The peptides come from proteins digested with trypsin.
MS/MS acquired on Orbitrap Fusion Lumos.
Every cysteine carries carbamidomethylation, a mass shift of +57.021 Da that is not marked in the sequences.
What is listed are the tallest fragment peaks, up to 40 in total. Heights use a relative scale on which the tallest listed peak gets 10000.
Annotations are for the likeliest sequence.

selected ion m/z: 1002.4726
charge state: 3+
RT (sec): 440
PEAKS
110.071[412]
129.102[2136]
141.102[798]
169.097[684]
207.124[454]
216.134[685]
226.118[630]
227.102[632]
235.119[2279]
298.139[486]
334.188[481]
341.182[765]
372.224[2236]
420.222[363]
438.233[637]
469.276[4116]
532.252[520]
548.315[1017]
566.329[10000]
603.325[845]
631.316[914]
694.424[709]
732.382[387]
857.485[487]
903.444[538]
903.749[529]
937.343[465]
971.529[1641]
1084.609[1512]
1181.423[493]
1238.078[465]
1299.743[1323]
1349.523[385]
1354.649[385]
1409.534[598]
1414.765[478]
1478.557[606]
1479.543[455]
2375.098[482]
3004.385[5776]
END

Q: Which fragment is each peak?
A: 566.329 -> y5+ | 469.276 -> y4+ | 235.119 -> int(PH) | 372.224 -> y3+ | 129.102 -> y1-H2O+ | 971.529 -> y8+ | 1084.609 -> y9+ | 1299.743 -> y11+ | 631.316 -> b6+ | 603.325 -> a6+ | 141.102 -> a2+ | 694.424 -> y6+ | 216.134 -> int(SK) | 169.097 -> b2+ | 227.102 -> int(PE) | 226.118 -> int(PQ) | 1478.557 -> b13+ | 532.252 -> b5+ | 857.485 -> y7+ | 298.139 -> b3+ | 2375.098 -> y20+ | 334.188 -> int(PHV) | 1414.765 -> y12+ | 207.124 -> int(PH-CO) | 110.071 -> imm H | 1354.649 -> y23++ | 1349.523 -> b12+ | 420.222 -> int(PPPQ)

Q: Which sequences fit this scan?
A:
1. APEPHVEEDDDDELDSKLNYKPPPQK | 0.99

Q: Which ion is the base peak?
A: m/z 566.329 is identified as y5+, representing the last 5 residues (PPPQK), charge 1+.

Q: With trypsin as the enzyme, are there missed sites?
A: 1 (after K17).

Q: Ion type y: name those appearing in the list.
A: y3, y4, y5, y6, y7, y8, y9, y11, y12, y20 and y23.

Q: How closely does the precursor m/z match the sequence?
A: The error is +0.7 ppm relative to the theoretical m/z of 1002.4719.